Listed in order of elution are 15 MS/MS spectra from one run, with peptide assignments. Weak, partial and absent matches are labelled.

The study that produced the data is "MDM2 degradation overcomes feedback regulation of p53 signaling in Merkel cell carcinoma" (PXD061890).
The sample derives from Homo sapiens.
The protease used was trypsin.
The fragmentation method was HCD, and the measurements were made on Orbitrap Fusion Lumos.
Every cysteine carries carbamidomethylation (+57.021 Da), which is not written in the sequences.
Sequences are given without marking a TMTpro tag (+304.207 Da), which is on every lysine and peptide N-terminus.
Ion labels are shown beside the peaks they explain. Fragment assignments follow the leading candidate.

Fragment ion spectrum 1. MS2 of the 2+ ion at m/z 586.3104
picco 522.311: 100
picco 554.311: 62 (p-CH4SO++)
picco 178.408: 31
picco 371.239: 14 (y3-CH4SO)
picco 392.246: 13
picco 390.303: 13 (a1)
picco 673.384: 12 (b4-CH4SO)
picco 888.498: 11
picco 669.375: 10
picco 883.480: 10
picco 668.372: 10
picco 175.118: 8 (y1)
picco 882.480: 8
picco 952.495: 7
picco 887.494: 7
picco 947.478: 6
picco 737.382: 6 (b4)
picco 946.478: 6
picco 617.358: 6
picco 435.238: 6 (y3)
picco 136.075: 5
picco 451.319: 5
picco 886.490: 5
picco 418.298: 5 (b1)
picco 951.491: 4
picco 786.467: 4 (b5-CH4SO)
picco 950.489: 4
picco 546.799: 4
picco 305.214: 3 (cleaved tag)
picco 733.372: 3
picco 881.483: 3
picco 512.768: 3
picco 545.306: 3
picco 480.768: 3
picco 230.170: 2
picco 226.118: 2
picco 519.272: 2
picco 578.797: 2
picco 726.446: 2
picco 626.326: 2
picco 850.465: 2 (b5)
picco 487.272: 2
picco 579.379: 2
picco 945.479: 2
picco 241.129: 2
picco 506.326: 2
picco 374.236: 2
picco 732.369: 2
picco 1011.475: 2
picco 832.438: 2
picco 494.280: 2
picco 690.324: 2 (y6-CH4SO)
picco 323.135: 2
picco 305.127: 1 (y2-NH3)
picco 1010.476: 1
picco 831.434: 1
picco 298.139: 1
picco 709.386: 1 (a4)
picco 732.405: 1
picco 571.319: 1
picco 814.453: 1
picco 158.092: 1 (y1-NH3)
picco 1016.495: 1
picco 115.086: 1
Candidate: IM[Oxidation]GDLM[Oxidation]R - 90%
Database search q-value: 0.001
Residues the ladder does not order: M2-D4

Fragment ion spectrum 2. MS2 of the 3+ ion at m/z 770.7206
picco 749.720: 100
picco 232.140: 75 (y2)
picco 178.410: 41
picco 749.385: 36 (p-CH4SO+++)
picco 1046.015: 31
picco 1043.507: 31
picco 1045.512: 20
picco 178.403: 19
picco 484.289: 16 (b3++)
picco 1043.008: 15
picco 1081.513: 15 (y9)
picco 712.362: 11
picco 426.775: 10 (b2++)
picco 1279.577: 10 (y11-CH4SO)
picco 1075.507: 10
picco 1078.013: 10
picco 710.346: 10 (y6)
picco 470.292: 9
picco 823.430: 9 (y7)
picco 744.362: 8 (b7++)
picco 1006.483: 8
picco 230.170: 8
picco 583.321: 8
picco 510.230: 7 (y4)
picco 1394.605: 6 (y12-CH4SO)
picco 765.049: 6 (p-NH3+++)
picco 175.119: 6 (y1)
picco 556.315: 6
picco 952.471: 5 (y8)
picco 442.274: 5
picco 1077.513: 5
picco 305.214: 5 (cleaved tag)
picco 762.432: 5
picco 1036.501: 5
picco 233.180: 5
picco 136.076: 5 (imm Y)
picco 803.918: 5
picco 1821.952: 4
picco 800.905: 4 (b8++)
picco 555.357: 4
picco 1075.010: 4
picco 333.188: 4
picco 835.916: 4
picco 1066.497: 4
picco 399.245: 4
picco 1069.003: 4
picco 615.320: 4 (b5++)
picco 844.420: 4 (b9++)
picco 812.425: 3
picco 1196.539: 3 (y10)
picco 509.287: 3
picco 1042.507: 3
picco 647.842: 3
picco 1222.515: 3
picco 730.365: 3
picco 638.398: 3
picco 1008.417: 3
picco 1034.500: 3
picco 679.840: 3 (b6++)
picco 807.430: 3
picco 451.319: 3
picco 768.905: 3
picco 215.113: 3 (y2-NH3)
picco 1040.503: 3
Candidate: KDDM[Oxidation]DEEISIYDGR - 99%
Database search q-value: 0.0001
Residues the ladder does not order: K1-D2, Y11-D12

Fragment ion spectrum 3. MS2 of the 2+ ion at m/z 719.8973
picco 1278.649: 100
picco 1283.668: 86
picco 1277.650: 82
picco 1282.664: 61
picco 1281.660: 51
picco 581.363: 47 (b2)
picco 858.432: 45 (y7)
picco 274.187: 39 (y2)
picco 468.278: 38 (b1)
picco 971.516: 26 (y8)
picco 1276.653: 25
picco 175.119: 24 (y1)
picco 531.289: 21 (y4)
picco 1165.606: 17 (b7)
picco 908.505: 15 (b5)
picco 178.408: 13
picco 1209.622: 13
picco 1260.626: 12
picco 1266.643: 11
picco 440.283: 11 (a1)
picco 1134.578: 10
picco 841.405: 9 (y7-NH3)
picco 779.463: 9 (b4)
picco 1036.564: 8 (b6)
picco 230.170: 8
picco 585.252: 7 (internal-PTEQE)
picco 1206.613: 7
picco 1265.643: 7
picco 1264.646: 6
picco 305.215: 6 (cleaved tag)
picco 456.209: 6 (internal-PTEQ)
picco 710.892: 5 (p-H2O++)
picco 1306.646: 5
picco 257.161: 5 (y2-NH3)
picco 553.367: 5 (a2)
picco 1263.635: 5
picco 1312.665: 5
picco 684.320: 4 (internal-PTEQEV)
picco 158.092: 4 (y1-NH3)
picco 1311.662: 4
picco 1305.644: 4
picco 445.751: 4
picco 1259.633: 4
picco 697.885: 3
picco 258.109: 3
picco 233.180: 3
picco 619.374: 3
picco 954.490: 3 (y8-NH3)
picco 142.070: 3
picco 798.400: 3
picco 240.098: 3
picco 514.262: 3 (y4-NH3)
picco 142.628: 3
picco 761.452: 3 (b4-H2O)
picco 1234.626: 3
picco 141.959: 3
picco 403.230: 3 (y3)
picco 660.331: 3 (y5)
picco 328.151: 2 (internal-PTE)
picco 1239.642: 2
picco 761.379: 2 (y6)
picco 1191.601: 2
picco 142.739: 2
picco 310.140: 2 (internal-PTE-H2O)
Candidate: YLPTEQEVR - 99%
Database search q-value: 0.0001
Residues the ladder does not order: none

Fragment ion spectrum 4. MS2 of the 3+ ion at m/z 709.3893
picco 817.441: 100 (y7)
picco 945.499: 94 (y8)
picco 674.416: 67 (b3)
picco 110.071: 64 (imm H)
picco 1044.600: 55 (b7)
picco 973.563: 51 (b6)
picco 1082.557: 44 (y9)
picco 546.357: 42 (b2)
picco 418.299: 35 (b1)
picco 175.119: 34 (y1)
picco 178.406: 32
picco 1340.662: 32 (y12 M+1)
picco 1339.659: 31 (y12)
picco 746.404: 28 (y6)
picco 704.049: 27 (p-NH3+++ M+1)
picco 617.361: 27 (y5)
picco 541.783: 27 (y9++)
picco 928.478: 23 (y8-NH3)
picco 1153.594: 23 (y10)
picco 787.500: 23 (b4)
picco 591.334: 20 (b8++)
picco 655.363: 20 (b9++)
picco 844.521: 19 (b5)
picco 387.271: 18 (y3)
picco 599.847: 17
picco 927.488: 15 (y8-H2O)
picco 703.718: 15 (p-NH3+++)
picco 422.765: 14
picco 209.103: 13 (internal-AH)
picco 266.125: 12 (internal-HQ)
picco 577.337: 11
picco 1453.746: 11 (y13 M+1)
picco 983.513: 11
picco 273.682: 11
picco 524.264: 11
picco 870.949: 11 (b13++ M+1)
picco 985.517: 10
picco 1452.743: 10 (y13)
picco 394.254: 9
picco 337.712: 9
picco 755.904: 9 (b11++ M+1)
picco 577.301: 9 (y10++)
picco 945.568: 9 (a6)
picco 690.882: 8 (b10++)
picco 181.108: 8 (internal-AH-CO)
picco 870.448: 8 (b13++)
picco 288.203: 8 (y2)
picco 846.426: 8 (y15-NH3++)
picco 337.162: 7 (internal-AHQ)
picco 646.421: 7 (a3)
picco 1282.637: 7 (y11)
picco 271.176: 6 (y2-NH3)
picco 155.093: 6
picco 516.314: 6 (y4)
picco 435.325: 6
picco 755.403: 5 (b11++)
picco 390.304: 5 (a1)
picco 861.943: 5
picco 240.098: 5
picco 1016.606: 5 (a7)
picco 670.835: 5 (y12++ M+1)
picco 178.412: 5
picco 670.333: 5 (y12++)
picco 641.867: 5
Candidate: LQQLGEAHQAETEVLR - 99%
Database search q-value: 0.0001
Residues the ladder does not order: none

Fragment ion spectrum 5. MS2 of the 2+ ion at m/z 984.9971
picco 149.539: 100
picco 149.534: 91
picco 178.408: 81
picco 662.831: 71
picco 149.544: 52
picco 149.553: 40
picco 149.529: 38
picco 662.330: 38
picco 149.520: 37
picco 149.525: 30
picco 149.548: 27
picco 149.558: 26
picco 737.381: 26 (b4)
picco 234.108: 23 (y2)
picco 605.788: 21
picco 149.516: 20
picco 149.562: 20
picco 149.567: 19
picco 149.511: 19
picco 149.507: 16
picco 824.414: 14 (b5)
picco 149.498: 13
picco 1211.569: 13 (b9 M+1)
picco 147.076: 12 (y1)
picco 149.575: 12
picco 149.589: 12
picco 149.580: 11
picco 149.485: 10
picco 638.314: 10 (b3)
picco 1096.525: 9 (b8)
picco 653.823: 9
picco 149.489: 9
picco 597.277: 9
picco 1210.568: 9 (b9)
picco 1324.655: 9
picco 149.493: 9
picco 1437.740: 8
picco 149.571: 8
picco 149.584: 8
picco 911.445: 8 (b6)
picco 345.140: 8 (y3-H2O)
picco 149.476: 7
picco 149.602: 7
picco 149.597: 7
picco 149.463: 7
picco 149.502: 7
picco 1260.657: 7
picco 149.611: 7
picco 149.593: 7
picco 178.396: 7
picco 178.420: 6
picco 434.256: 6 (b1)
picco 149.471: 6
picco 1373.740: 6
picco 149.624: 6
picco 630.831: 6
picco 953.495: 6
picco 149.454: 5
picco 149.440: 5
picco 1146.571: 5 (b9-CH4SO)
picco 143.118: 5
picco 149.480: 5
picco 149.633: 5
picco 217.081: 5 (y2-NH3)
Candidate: EGM[Oxidation]VSSGQNLLAVESQ - 90%
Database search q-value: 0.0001
Residues the ladder does not order: G2-M3, G7-Q8, L10-E14

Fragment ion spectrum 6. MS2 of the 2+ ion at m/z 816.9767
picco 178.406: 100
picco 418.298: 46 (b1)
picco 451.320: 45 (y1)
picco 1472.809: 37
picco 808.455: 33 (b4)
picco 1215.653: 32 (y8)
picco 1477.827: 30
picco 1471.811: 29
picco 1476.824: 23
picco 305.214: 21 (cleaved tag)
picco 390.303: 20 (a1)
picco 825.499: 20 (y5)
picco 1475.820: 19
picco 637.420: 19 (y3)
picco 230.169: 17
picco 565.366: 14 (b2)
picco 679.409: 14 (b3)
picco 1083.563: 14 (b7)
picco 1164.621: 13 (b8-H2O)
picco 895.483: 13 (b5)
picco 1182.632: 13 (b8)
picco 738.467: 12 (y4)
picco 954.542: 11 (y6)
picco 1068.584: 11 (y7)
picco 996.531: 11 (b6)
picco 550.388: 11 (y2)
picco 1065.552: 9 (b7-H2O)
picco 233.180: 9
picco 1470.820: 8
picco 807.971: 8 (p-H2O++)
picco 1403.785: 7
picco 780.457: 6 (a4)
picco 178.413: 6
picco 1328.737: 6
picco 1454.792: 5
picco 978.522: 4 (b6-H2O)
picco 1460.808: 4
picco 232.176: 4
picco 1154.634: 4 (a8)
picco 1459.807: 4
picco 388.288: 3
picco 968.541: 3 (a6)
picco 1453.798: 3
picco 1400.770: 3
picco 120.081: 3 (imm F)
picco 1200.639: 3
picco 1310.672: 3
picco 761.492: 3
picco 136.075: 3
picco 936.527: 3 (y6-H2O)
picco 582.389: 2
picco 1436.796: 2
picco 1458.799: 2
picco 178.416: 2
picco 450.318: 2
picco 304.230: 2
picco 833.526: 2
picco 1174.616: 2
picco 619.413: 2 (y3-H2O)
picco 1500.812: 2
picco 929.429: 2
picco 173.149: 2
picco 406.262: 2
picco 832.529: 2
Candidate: IFNESTSVK - 99%
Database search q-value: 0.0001
Residues the ladder does not order: none

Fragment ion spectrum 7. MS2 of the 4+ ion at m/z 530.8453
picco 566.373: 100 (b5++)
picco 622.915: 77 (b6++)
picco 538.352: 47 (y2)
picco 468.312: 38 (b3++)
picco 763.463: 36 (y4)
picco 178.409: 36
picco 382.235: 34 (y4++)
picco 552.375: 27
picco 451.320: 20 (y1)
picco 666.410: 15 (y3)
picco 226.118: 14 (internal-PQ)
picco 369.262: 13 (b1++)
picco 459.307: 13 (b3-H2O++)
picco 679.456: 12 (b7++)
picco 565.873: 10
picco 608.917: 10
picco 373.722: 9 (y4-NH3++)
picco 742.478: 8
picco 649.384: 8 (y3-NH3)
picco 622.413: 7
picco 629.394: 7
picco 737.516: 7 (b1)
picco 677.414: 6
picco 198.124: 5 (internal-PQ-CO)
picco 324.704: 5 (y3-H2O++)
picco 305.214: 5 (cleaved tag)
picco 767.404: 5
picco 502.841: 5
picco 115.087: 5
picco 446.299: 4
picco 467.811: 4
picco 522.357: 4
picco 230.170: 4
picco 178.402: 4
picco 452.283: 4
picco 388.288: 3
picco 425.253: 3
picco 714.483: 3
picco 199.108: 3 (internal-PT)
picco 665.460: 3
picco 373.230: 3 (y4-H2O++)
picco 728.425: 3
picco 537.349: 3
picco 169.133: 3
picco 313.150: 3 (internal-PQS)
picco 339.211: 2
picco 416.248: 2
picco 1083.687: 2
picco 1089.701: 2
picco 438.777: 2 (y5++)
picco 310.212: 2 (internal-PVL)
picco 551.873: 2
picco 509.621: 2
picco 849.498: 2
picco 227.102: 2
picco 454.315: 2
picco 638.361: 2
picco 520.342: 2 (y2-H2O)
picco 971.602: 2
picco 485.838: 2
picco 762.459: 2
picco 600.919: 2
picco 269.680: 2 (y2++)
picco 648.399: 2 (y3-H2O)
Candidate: KPTPVLLPQSK - 99%
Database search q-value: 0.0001
Residues the ladder does not order: P2-T3, P4-V5

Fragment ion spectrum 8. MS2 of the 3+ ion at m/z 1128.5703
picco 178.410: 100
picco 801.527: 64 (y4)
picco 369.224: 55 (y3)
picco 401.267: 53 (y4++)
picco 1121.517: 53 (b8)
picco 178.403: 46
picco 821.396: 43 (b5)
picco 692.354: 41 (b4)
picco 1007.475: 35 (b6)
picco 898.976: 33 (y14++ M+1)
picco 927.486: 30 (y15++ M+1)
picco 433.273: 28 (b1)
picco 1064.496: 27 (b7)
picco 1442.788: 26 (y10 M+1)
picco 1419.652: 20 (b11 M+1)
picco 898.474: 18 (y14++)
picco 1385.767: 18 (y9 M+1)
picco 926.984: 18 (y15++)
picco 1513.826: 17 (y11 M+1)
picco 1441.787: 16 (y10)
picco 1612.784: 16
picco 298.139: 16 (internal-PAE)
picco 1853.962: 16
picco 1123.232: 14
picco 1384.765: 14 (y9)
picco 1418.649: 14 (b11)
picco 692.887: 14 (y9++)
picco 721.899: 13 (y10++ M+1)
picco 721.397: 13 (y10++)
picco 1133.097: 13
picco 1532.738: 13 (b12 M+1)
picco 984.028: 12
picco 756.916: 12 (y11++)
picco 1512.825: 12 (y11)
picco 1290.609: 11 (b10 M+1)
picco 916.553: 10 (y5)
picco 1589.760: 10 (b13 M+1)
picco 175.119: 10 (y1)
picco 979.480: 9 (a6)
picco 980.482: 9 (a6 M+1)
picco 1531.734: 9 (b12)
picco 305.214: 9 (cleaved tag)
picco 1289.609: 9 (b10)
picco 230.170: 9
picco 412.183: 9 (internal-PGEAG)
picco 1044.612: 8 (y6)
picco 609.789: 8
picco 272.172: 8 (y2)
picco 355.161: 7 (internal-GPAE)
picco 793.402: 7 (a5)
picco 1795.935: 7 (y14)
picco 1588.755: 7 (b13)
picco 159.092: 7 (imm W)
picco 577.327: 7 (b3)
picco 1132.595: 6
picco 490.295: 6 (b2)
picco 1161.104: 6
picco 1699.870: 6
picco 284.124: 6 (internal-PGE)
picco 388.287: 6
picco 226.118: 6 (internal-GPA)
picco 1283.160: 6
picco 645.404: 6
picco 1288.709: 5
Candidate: QGSDEWGGPAELGPGEAGPGWQDKPPR - 99%
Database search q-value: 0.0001
Residues the ladder does not order: P9-A10, P14-E16, P19-W21

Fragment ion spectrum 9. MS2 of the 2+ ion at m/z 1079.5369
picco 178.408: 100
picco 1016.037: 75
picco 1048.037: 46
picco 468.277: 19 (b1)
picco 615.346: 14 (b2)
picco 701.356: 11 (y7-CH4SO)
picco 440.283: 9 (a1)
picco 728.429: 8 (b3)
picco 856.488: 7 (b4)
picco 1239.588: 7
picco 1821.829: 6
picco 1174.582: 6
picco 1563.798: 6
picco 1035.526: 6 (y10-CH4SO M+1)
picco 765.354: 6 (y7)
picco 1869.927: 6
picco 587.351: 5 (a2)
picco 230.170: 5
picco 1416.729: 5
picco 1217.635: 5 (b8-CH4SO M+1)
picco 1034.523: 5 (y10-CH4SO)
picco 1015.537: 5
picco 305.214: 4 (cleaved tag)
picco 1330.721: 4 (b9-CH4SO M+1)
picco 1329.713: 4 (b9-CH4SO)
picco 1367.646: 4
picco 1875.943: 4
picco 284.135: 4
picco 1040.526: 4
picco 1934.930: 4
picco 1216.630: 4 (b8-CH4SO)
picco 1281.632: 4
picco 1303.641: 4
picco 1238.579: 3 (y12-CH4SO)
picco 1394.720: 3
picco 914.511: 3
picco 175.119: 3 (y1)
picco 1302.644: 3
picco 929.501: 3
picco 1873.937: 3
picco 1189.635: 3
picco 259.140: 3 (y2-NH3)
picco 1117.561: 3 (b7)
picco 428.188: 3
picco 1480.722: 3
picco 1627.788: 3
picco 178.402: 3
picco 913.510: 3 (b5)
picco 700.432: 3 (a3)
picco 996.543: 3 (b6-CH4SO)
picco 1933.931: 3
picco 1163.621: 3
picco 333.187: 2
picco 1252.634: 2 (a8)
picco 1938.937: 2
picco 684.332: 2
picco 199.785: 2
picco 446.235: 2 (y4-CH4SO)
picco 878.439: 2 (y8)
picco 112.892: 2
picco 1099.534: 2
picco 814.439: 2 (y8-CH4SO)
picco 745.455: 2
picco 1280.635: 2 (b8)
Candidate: YFLQGM[Oxidation]GYIPSASM[Oxidation]TR - 99%
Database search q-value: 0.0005
Residues the ladder does not order: M6-G7, P10-T15

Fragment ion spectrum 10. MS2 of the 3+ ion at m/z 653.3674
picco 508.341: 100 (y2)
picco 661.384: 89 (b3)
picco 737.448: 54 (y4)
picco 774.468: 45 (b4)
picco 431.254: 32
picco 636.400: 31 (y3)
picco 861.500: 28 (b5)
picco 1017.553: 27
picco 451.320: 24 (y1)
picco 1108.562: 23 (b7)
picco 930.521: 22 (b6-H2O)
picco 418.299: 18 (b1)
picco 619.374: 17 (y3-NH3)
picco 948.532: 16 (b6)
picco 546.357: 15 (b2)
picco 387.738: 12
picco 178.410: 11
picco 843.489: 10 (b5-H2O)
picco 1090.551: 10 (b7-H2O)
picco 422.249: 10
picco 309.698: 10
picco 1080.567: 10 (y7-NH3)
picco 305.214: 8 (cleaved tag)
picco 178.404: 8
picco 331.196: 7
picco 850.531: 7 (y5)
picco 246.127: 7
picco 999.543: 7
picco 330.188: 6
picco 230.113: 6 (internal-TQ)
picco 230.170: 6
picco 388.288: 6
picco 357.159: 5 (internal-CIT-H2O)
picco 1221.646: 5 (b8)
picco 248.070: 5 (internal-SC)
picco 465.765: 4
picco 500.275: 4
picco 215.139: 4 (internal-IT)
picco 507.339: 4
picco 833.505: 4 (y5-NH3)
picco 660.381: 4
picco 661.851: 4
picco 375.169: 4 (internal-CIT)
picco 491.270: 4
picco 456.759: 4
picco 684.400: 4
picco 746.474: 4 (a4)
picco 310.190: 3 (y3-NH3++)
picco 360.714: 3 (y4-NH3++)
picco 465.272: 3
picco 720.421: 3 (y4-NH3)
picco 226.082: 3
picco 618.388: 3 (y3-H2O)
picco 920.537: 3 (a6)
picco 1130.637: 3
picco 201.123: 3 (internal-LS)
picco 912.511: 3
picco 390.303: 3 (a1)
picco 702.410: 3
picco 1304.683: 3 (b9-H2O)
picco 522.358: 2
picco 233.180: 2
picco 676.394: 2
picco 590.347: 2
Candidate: LQDLSSCITQGK - 99%
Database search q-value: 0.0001
Residues the ladder does not order: none

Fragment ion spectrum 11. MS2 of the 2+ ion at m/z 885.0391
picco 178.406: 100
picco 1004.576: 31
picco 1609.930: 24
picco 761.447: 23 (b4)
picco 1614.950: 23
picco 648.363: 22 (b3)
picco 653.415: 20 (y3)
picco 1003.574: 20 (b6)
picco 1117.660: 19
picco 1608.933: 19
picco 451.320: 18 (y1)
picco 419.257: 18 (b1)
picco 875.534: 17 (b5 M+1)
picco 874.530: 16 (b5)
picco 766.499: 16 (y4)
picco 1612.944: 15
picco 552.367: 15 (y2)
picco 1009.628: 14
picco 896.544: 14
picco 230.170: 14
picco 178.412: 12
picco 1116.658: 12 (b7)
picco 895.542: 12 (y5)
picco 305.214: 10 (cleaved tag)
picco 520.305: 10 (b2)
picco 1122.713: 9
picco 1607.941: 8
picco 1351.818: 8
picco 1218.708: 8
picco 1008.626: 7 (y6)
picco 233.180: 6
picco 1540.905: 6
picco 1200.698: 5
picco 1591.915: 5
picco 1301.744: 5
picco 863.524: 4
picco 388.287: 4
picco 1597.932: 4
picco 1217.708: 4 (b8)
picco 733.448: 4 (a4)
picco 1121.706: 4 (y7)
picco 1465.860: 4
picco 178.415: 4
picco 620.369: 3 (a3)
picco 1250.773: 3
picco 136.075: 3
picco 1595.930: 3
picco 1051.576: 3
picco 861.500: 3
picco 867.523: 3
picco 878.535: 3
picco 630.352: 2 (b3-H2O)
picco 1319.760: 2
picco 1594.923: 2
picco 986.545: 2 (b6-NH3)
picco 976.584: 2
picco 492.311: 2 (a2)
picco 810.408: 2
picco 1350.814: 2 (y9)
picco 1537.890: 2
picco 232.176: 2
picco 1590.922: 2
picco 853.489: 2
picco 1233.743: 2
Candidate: NTQLLELTTK - 99%
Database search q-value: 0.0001
Residues the ladder does not order: none

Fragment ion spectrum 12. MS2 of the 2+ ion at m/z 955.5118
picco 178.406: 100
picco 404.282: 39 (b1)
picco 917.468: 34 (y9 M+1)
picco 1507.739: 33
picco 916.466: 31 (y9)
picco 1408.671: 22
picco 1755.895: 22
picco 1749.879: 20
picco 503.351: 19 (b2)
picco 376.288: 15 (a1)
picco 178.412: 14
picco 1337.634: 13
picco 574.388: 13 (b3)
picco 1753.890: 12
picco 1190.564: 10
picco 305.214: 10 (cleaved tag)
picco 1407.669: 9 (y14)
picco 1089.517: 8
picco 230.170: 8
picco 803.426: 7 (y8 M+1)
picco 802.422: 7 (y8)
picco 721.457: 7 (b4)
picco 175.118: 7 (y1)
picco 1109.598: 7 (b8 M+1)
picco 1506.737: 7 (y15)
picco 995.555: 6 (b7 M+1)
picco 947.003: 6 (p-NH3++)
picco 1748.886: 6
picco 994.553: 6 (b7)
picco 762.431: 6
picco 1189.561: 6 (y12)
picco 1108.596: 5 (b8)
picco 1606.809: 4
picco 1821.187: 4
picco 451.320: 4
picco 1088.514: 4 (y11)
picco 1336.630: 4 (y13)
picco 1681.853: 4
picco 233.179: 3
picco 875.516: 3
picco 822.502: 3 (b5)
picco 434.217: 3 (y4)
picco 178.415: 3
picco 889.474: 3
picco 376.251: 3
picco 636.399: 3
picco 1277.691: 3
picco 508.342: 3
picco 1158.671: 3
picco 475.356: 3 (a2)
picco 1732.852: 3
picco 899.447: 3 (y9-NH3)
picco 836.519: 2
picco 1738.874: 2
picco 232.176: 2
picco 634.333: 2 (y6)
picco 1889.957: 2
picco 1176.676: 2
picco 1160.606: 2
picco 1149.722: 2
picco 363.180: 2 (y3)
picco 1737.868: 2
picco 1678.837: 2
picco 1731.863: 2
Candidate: VVAFTGDNPASLAGMR - 99%
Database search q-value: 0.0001
Residues the ladder does not order: G6-D7, P9-A10, S11-L12, G14-M15

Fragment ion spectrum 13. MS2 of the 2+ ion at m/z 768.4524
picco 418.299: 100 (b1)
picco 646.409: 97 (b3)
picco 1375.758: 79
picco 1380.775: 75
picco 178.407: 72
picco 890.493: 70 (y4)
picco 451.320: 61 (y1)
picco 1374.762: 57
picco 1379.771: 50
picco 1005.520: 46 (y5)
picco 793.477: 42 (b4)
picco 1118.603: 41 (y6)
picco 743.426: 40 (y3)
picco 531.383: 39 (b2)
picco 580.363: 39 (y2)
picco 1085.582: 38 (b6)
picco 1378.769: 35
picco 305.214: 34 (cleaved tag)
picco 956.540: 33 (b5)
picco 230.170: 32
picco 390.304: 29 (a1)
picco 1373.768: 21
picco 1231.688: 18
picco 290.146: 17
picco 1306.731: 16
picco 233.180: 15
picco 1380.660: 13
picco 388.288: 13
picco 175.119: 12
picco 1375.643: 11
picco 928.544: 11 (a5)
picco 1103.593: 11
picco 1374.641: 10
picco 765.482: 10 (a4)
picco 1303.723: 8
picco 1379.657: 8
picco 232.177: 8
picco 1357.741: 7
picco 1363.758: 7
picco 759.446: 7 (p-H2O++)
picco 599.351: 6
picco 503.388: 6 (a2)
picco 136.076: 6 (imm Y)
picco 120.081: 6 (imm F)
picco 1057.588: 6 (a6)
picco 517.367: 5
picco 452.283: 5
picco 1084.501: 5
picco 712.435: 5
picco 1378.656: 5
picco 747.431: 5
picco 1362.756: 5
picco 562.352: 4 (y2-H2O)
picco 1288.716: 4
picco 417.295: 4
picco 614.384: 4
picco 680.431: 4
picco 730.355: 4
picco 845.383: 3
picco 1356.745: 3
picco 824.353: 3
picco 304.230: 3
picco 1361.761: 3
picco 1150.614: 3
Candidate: LIDFYEK - 65%; ILDFYEK - 30%

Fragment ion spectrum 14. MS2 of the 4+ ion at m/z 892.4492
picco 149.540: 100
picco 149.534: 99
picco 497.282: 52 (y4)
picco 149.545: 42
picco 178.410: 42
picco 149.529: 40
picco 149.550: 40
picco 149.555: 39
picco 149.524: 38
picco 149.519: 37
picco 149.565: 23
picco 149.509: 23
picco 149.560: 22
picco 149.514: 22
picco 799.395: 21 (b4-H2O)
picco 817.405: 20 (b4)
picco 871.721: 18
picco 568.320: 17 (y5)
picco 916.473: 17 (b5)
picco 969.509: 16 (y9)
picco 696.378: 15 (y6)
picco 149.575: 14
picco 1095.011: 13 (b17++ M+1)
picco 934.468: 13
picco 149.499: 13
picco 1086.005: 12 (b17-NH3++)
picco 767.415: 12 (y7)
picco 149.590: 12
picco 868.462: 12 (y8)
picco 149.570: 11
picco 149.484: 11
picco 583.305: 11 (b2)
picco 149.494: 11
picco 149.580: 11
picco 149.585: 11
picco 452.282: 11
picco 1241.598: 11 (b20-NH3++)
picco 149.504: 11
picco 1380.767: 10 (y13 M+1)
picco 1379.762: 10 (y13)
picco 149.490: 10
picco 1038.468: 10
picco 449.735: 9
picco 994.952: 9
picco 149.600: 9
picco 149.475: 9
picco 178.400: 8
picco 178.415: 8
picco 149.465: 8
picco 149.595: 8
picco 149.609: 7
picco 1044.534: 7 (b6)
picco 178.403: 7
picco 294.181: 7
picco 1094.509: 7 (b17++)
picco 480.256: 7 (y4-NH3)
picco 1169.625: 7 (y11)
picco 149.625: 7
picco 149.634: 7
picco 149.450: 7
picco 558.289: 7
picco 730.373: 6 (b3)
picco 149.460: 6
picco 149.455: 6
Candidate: YDFSVQACTSGGCLHSLPITVTTAQAPPQR - 90%
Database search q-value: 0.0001
Residues the ladder does not order: Y1-D2, A7-L17, P18-I19, T20-V21, P27-R30

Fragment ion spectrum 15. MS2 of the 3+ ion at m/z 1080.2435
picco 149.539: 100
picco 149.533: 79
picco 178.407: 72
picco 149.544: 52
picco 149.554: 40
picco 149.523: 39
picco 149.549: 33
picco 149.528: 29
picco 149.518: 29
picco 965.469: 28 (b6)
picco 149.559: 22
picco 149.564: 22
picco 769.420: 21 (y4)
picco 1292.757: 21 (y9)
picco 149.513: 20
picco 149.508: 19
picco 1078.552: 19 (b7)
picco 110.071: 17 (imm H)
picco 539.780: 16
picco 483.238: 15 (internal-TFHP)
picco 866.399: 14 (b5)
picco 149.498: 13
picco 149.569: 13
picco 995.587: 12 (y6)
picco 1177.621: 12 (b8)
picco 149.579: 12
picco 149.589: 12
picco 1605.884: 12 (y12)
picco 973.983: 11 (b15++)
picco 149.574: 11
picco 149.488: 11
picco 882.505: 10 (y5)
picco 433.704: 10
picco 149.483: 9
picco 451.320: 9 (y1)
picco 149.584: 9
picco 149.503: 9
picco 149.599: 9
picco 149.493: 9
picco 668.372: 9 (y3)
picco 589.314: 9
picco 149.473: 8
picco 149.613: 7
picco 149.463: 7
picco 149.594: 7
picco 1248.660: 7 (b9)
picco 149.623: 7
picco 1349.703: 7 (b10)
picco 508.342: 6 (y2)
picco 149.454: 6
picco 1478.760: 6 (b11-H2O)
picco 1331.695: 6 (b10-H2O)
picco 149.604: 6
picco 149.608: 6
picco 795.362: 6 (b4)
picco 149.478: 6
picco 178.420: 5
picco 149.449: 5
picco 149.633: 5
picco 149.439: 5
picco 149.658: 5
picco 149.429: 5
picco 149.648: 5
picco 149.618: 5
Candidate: CSNEAVLVATFHPTDPTVLITCGK - 99%
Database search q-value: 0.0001
Residues the ladder does not order: C1-E4, F11-H12, P13-D15, P16-V18